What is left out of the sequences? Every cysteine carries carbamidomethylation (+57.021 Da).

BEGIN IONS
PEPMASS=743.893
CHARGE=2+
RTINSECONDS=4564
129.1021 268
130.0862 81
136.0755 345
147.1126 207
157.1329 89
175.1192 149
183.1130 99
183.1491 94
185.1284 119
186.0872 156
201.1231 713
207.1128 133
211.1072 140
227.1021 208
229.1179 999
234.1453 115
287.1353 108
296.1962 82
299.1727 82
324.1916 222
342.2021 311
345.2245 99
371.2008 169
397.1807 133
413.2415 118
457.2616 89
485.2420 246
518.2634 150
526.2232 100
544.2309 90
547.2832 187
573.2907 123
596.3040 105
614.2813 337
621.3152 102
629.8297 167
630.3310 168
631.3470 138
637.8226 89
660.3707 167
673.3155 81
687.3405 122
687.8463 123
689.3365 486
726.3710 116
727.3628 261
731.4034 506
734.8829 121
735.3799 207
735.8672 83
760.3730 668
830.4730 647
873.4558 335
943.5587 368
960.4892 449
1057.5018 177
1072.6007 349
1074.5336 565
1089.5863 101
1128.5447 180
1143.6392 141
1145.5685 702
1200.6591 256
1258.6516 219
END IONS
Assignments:
830.4730 y8
731.4034 y7
943.5587 y9
1072.6007 y10
342.2021 int(EIV)
1200.6591 y12
324.1916 int(EIV-H2O)
735.3799 p-NH3^2+
547.2832 y5
660.3707 y6
186.0872 b3
175.1192 y1
1143.6392 y11
397.1807 b6-H2O
413.2415 int(AEIV)
287.1353 b4
526.2232 b7-H2O
345.2245 y3
544.2309 b7
Putative peptide: GGATGAEIVALSDAVR
Certainty: near certain, 99%
Modifications: none | Formula: C62H107N19O23 | Theoretical neutral mass: 1485.7787 Da | Matched intensity: 29% | Bonds covered: 11 of 15 | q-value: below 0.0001 | Taxon: Bacteroides intestinalis | Order taken from the database: G1-A3, S12-D13, A14-V15

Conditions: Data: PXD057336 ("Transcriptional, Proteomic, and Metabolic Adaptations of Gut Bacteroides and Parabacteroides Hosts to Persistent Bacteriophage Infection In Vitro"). The peptides come from proteins digested with trypsin. Instrument: Orbitrap Exploris 480; fragmentation: HCD.